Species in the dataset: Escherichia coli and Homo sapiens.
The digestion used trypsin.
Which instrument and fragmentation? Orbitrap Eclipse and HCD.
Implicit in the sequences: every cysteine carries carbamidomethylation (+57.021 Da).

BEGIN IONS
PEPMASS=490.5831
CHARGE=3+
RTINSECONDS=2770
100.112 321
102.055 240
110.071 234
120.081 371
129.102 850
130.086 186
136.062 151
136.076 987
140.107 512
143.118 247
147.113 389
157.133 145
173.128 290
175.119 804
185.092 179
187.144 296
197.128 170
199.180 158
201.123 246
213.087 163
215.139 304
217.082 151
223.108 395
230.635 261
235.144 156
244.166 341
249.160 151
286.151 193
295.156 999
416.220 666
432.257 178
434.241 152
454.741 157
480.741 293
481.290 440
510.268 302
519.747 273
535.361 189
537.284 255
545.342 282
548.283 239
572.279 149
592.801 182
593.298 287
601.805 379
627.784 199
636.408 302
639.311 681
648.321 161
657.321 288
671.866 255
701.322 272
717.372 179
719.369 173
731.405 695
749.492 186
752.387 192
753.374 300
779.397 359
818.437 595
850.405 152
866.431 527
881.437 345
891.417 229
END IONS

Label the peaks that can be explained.
y1 175.119, y3++ 230.635, y4++ 295.156, y6++ 416.220, y7++ 480.741, y8++ 537.284, y9++ 601.805, b4 510.268, b5 639.311, b6 752.387, b7 881.437, b10++ 648.321, y2-H2O 286.151, y4-NH3 572.279, y5-NH3 701.322, y9-H2O++ 592.801, E immonium 102.055

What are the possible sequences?
  [Gln->pyro-Glu]-QRELEIEERER: 99%